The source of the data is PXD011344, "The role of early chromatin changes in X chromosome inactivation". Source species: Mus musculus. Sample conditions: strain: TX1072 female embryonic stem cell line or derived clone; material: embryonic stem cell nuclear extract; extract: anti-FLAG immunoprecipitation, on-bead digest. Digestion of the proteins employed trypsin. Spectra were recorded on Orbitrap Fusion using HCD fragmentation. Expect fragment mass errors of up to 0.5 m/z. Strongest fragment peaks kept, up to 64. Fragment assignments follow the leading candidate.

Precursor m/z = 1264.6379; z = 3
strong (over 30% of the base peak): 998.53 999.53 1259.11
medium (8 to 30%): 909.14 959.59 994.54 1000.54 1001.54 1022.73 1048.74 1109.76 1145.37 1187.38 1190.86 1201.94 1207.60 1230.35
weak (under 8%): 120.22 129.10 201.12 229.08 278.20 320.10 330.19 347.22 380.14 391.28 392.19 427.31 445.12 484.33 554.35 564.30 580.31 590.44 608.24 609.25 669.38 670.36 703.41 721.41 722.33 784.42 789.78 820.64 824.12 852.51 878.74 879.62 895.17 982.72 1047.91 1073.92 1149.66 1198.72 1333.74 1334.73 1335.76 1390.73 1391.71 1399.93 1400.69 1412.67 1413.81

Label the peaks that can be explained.
347.22 → y(3) +LSK
484.33 → y(4) +H
669.38 → y(6) +AN
784.42 → y(7) +D
994.54 → y(9) +PI
590.44 → y(11)²⁺ +GQ
1333.74 → y(13) +PG
1390.73 → y(14) +G
1190.86 → y(25)²⁺
1207.60 → y(35)³⁺
320.10 → b(3) +GDF
564.30 → b(5) +FP
1412.67 → b(12)
824.12 → b(14)²⁺ +PH
852.51 → b(15)²⁺ +G
909.14 → b(16)²⁺ +L
1022.73 → b(19)²⁺ +GGI
1145.37 → b(22)²⁺ +GMG
1201.94 → b(23)²⁺ +L
1230.35 → b(24)²⁺ +G
1399.93 → b(28)²⁺
1187.38 → b(35)³⁺
129.10 → y(1)-H2O
580.31 → y(5)-H2O
120.22 → immonium F
670.36 → y(6) M+1
1334.73 → y(13) M+1
1391.71 → y(14) M+1
1413.81 → b(12) M+1

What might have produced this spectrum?
GDFFPPERPQQLPHGLGGIGMGLGPGGQPIDANHLSK
Posterior probability: 0.99

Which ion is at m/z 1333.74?
The ion y(13) gives the peak at m/z 1333.74; it corresponds to the last 13 residues (PGGQPIDANHLSK), charge 1+.

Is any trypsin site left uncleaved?
No, none.

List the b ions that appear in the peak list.
b3, b5, b12, b14, b15, b16, b19, b22, b23, b24, b28 and b35.

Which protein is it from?
Heterogeneous nuclear ribonucleoprotein M (Hnrnpm, Q9D0E1), residues 285 to 321.